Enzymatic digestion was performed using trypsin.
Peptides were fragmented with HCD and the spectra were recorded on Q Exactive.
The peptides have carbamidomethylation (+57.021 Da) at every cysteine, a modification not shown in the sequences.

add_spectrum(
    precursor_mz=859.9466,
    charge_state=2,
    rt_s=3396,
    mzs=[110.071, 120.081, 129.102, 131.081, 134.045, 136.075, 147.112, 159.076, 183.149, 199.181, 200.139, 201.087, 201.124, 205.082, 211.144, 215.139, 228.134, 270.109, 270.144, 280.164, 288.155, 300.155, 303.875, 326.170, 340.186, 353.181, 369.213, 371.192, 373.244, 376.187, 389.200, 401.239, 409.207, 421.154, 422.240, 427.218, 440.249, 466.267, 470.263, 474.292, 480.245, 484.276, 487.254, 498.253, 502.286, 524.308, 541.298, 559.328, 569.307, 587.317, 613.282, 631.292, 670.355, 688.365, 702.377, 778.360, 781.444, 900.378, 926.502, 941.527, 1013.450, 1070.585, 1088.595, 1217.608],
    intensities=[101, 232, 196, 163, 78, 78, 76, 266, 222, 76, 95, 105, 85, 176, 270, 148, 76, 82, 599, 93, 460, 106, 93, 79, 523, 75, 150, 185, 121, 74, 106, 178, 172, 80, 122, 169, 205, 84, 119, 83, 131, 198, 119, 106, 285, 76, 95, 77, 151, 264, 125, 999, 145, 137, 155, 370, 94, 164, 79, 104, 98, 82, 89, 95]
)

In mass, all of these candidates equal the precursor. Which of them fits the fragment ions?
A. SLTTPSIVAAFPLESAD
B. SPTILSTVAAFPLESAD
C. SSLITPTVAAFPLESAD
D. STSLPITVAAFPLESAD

C, SSLITPTVAAFPLESAD.

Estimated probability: 0.99
What each peak is:
120.081 imm. F
134.045 y1
205.082 y2
270.144 b3-18
288.155 b3
300.155 TPT internal
340.186 PLE internal
369.213 PTVA internal
373.244 a4
401.239 b4
421.154 y4
427.218 PLES internal
440.249 PTVAA internal
474.292 a5
484.276 b5-18
487.254 FPLE internal
498.253 PLESA internal
502.286 b5
587.317 PTVAAF internal
613.282 y6-18
631.292 y6
778.360 y7
781.444 b8-18
941.527 b10
1070.585 b11-18
1088.595 b11
1217.608 y12